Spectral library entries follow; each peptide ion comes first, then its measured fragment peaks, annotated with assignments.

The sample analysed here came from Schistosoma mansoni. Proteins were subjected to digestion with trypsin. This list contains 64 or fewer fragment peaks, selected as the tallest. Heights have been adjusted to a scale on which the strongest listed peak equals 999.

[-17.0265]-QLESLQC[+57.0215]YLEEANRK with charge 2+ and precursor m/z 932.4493
128.150:20, 129.102:92 "y1-H2O", 132.142:17, 136.076:73 "immonium Y", 143.118:17
159.092:34, 170.612:19, 173.129:28 "int. SL-CO", 174.104:30, 175.119:63
197.129:124 "a2", 197.353:18, 199.071:95 "int. ES-H2O", 201.123:99 "int. SL", 217.082:57 "int. ES"
225.123:152 "b2", 230.344:19, 238.301:18, 262.651:20, 289.097:21 "int. QC[+57.0215]"
310.392:16, 310.500:18, 312.157:24, 313.678:19, 326.171:21 "a3"
330.132:26 "int. EEA", 336.155:18 "b3-H2O", 354.166:170 "b3", 360.199:29, 391.723:65
391.754:42, 400.229:35 "y3-NH3", 405.177:31, 413.203:40 "a4", 417.258:28 "y3"
423.187:328 "b4-H2O", 435.135:35, 441.198:279 "b4", 452.103:23, 488.294:142 "y4"
489.244:37, 508.275:42, 536.271:346 "b5-H2O", 554.283:37 "b5", 617.336:224 "y5"
634.453:26, 647.301:32 "y10-NH3(2+)", 695.193:30, 728.371:42 "y6-H2O", 746.378:340 "y6"
751.361:35, 842.372:92 "b7", 859.458:326 "y7", 878.501:36, 1017.447:43
1022.528:356 "y8", 1054.458:37, 1164.545:50 "y9-H2O", 1182.557:999 "y9", 1293.588:221 "y10-NH3"
1310.617:466 "y10", 1566.622:42, 1567.016:434, 1584.214:54
Confidence: 99%

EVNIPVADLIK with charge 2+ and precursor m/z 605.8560
84.045:57 "immonium E-H2O", 84.082:96 "immonium K-NH3", 86.097:468 "immonium L/I", 87.056:128 "immonium N", 88.040:15 "immonium D"
101.071:33, 102.055:80 "a1", 110.071:62, 120.081:74, 129.102:146 "y1-H2O"
130.087:27 "y1-NH3", 133.061:14, 136.076:94, 138.092:15, 147.113:59 "y1"
156.102:30, 169.134:64 "int. PV-CO", 175.119:82, 183.113:259, 183.149:33 "int. IP-CO"
197.128:69 "int. PV", 199.181:32, 200.140:141 "int. NI-CO", 201.123:275 "a2", 211.108:194 "b2-H2O"
211.144:18 "int. IP", 214.119:20 "int. VN", 215.139:18, 228.134:23 "int. NI", 229.118:139 "b2"
260.197:17 "y2", 268.166:72 "int. PVA", 290.146:29, 300.156:51 "int. ADL", 325.151:394 "b3-H2O"
332.161:20, 333.156:19, 343.161:265 "b3", 365.183:29, 373.281:75 "y3"
383.193:253 "int. PVAD", 393.214:40, 398.349:14, 398.380:14, 399.225:17 "int. VADL"
410.240:32, 425.239:17, 468.281:116, 488.310:45 "y4", 496.277:342 "int. PVADL"
559.346:147 "y5", 581.368:34, 588.316:41, 609.361:115 "int. PVADLI", 655.372:16
658.416:18 "y6", 737.463:27 "y7-H2O", 755.466:999 "y7", 814.459:64, 868.552:29 "y8"
897.792:14, 911.837:14, 982.589:89 "y9", 1213.287:17
Confidence: 99%

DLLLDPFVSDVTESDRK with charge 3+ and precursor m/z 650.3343
136.076:63, 141.102:31, 147.112:29 "y1", 156.102:21, 157.134:29
159.092:30, 173.128:20, 175.119:31, 183.113:162, 185.093:60 "int. DP-CO"
185.129:42, 199.180:122 "int. LL-CO", 200.139:17, 201.123:999 "a2", 211.107:22 "b2-H2O"
213.087:35 "int. DP", 217.134:259 "int. PF-CO", 219.150:40, 227.175:46 "int. LL", 229.118:599 "b2"
240.134:23, 244.093:21, 245.077:18, 245.129:328 "int. PF", 257.161:18
258.145:18, 272.175:30, 303.214:95 "y2", 342.202:179 "b3", 344.197:74 "int. PFV"
360.155:169 "int. DPF", 392.397:30, 445.243:17, 459.224:39 "int. DPFV", 505.273:20 "y4"
528.247:18, 546.253:38 "int. PFVSD", 607.261:17, 634.318:30 "y5", 646.854:23
705.384:21, 720.327:32, 730.405:22, 732.392:22, 735.360:217 "y6"
794.374:73, 834.434:212 "y7", 847.409:29, 908.396:96, 944.118:20
949.456:115 "y8", 968.070:21, 975.757:24, 994.477:32, 1021.477:20
1036.489:937 "y9", 1117.537:24 "y10-H2O", 1135.557:541 "y10", 1178.600:23, 1282.619:165 "y11"
1379.684:210 "y12", 1381.682:28, 1471.650:27, 1569.590:144
Confidence: 99%

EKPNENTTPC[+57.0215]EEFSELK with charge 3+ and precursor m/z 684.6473
147.113:166 "y1", 165.103:216, 175.119:43, 197.128:50, 198.088:34
199.024:45, 199.043:127, 199.071:40, 200.139:36, 202.083:59
212.103:76, 216.098:64, 217.082:39, 222.124:42, 228.171:149
230.096:59, 240.135:293 "b2-H2O", 256.166:98, 258.091:123, 259.108:57
260.197:162 "y2", 266.161:54, 276.134:220, 312.155:36, 341.146:102 "int. PNE"
387.133:53 "int. PC[+57.0215]E", 398.201:35, 398.264:111, 398.293:38, 426.200:129
455.189:74 "int. PNEN", 468.601:34, 476.271:86 "y4", 479.593:33, 516.178:82 "int. PC[+57.0215]EE"
538.228:148, 539.282:119, 623.342:202 "y5", 626.847:36, 631.086:39
639.279:55, 640.361:35, 646.317:443, 654.393:66, 659.672:45
668.364:73, 688.452:43, 752.383:204 "y6", 774.421:43, 846.370:40
859.422:49, 881.423:288 "y7", 911.469:241, 975.546:62, 992.403:93
1024.548:99, 1041.457:426 "y8", 1137.643:63, 1138.512:999 "y9", 1333.753:71
1593.046:389, 1593.283:121, 1803.808:67, 2106.921:76
Confidence: 99%